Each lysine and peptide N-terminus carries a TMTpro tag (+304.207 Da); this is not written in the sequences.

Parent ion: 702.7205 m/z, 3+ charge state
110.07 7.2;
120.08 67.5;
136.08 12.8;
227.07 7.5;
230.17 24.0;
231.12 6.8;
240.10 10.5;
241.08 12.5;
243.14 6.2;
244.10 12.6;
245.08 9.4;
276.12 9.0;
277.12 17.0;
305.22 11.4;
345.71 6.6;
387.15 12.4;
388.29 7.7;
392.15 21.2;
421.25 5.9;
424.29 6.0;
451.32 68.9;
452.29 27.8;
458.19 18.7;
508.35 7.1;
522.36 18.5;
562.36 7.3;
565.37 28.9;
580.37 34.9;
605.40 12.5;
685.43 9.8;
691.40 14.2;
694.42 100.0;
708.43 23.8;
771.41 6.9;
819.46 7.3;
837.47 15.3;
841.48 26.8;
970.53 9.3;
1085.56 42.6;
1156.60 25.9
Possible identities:
1) FIEFEDALEQEK - 0.99
Monoisotopic mass: 2105.1178 Da | Intensity explained: 77% | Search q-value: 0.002 | Species: Mus musculus | Measured neutral mass: 2105.140 Da | Order taken from the database: none
Fragment assignments: imm. F at 120.08, internal ED-H2O at 227.07, internal IE at 243.14, internal ED at 245.08, internal EF at 277.12, cleaved tag at 305.22, y3-H2O(2+) at 345.71, internal EQE at 387.15, internal FED at 392.15, a1 at 424.29, y1 at 451.32, b1 at 452.29, y2-H2O at 562.36, b2 at 565.37, y2 at 580.37, y3-NH3 at 691.40, b3 at 694.42, y3 at 708.43, y4-H2O at 819.46, y4 at 837.47, b4 at 841.48, b5 at 970.53, b6 at 1085.56, b7 at 1156.60

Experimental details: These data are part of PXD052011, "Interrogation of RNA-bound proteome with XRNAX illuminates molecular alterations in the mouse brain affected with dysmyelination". Taxonomy: Mus musculus. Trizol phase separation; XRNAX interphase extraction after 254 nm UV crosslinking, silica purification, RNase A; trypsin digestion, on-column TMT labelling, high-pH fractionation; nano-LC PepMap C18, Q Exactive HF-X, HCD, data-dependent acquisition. Experimental condition: material: whole brain. Cleavage enzyme: trypsin. Run on Q Exactive HF-X, fragmented with HCD.